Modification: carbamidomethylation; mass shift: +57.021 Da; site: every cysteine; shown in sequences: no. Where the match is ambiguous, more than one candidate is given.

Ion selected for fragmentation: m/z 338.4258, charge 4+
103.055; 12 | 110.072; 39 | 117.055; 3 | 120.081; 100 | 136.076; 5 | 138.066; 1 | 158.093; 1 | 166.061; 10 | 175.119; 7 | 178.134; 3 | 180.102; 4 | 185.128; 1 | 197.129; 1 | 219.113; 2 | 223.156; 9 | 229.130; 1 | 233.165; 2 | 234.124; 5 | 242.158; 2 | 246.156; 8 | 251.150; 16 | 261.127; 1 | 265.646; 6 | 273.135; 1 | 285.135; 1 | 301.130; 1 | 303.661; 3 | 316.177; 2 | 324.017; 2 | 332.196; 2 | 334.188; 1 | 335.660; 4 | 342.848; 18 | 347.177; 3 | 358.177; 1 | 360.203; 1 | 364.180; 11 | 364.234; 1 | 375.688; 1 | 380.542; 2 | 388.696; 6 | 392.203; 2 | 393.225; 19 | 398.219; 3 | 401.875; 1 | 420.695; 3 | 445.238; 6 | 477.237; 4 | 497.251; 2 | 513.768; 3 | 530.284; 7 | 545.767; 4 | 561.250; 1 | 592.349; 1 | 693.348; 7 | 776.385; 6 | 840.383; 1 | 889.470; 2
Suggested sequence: FIHLM(ox)YHFAR - 0.99
Modified residues: oxidation on M5
Elemental formula: C65H91N17O13S
Calculated mass: 1349.6703 Da
Explained intensity: 78%
Bond coverage: 9 of 9
From protein: HAUS augmin-like complex subunit 6 (HAUS6, Q7Z4H7)
Species: Homo sapiens
Residues the ladder does not order: none
What each peak is: 110.072 Imm-H, 120.081 Imm-F, 136.076 Imm-Y, 158.093 y1-17, 175.119 y1, 219.113 int FA, 223.156 int IH-28, 229.130 y2-17, 233.165 a2, 246.156 y2, 251.150 int IH, 261.127 int LM(ox), 265.646 y4(2+), 273.135 int YH-28, 285.135 int HF, 301.130 int YH, 347.177 y5(2+), 364.180 y8(3+), 364.234 int IHL, 388.696 y6-64(2+), 393.225 y3, 398.219 b3, 401.875 y9(3+), 420.695 y6(2+), 445.238 y7-64(2+), 477.237 y7(2+), 513.768 y8-64(2+), 530.284 y4, 545.767 y8(2+), 561.250 int HLM(ox)Y, 693.348 y5, 776.385 y6-64, 840.383 y6, 889.470 y7-64

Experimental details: Sample: Homo sapiens. Sample details: strain: HEK293; material: cells; method: SILAC labelling; fraction: 14. Protein digestion was performed with trypsin. The experiment used HCD for fragmentation.